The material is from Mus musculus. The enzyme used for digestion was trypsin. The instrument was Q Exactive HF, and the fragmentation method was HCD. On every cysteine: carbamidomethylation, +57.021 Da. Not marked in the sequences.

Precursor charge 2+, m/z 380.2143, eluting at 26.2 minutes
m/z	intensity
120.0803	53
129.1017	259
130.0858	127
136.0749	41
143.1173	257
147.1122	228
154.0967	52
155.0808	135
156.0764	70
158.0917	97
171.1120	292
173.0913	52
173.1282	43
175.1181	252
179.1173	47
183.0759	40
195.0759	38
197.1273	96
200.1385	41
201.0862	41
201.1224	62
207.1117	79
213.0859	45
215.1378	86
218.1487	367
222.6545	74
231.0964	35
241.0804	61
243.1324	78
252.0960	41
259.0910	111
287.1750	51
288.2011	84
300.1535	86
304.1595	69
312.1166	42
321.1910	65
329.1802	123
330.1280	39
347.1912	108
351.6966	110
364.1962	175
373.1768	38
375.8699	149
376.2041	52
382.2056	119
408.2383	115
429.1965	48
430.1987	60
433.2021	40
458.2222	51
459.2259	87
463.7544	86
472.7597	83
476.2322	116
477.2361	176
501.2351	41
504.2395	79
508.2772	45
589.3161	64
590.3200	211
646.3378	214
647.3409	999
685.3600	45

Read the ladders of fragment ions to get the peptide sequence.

Since the precursor at m/z 380.2143 has charge 2+, its neutral mass is 758.414 Da.

Take water plus a proton (19.018) as the start and read the y series from the C-terminus:
y1 147.1122: +128.0944 = K
y2 218.1487: +71.0365 = A
y3 347.1912: +129.0425 = E
y4 476.2322: +129.0410 = E
y5 589.3161: +113.0839 = L/I
y6 646.3378: +57.0217 = G
Spacing between the final y ion and MH+: 113.08 = L/I

The peptide assignment is LGLEEAK, for which the calculated mass is 758.417 Da. Telling L from I takes more than these masses.

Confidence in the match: 0.99
Assigned peaks: y1-H2O 129.1017, y1-NH3 130.0858, a2 143.1173, y1 147.1122, b2 171.1120, y2-H2O 200.1385, y2-NH3 201.1224, y2 218.1487, internal-GLE 300.1535, internal-EEA-H2O 312.1166, y3-H2O 329.1802, internal-EEA 330.1280, y3 347.1912, internal-GLEE 429.1965, y4-H2O 458.2222, y4 476.2322, y5 589.3161, y6 646.3378